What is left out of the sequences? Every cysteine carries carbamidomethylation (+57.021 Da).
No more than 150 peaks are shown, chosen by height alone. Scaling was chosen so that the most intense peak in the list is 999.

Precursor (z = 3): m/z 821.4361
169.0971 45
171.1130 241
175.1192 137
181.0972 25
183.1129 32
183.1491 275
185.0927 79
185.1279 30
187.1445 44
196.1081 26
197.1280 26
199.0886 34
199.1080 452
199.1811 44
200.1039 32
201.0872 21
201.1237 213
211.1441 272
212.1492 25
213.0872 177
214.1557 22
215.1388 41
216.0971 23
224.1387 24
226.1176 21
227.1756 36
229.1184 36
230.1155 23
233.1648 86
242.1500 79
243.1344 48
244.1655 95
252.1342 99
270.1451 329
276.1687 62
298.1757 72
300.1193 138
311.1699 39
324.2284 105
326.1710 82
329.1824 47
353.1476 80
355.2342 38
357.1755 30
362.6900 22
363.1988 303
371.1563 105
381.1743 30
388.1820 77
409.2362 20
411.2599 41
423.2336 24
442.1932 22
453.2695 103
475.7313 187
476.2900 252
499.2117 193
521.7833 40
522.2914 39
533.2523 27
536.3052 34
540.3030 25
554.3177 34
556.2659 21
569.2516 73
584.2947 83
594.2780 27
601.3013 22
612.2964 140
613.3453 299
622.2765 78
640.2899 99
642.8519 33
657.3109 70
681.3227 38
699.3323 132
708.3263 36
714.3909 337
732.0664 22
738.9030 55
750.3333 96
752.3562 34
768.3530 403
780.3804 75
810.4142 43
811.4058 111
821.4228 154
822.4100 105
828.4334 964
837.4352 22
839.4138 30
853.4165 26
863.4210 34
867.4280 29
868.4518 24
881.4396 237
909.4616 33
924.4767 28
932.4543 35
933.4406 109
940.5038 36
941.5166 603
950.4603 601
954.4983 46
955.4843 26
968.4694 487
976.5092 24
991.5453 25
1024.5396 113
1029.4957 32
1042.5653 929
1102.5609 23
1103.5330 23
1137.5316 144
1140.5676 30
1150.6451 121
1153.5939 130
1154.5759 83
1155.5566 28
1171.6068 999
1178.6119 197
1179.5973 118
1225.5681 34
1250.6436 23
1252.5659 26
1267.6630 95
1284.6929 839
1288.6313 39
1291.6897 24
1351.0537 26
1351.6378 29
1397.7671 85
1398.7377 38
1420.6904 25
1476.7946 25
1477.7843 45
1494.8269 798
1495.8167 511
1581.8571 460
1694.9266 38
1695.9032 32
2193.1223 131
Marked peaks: 169.0971 internal-PA, 171.1130 a2, 175.1192 y1, 181.0972 b2-H2O, 183.1129 internal-LS-H2O, 183.1491 internal-PI-CO, 185.0927 internal-SP, 187.1445 internal-TL-CO, 197.1280 internal-TL-H2O, 199.1080 b2, 199.1811 internal-IL-CO, 200.1039 internal-AQ, 201.1237 internal-LS, 211.1441 internal-PI, 212.1492 internal-PI isotope, 213.0872 internal-PD, 215.1388 internal-TL, 216.0971 internal-NT, 227.1756 internal-IL, 242.1500 a3, 243.1344 internal-LE, 252.1342 b3-H2O, 270.1451 b3, 276.1687 y2, 298.1757 internal-LSP, 300.1193 internal-PDS, 311.1699 internal-QLS-H2O, 324.2284 internal-PIL, 329.1824 internal-QLS, 363.1988 y3, 371.1563 internal-APDS, 381.1743 internal-PAPD, 411.2599 internal-LSPI, 453.2695 internal-PILE, 476.2900 y4, 499.2117 internal-PDSAQ, 521.7833 y9 2+, 554.3177 internal-PILET, 569.2516 b6, 612.2964 a7, 613.3453 y5, 622.2765 b7-H2O, 640.2899 b7, 642.8519 y11 2+, 714.3909 y6, 738.9030 y13-H2O 2+, 750.3333 b8-H2O, 768.3530 b8, 810.4142 y7-H2O, 811.4058 y7-NH3, 828.4334 y7, 863.4210 b9-H2O, 881.4396 b9, 941.5166 y8, 950.4603 b10-H2O, 968.4694 b10, 1042.5653 y9, 1153.5939 y10-H2O, 1154.5759 y10-NH3, 1171.6068 y10, 1178.6119 b12, 1267.6630 y11-NH3, 1284.6929 y11, 1291.6897 b13, 1397.7671 y12, 1477.7843 y13-NH3, 1494.8269 y13, 1581.8571 y14, 1694.9266 y15
Match: TPAPDSAQLSPILETLNTHLSTR
Assignment confidence: confident, 99%
Competing matches: none in contention
PTMs: none
Elemental formula: C106H176N30O37
Theoretical neutral mass: 2461.2813 Da
Error: +2.1 ppm
Backbone bonds with an ion: 19 of 22
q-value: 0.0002
Neutral mass: 2461.286 Da
Order not fixed by the main ion series: T1-P2, P4-S6

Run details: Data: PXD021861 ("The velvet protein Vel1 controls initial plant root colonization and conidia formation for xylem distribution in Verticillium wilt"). Organism(s): Verticillium dahliae JR2. Experimental condition: strain: JR2; material: mycelium; medium: potato dextrose medium; time: 72 h growth; extract: GFP-Trap affinity pull-down. Digestion of the proteins employed trypsin. The instrument used was Q Exactive HF. The peak lists were processed by MaxQuant, which moves fragments of known charge to their 1+ m/z.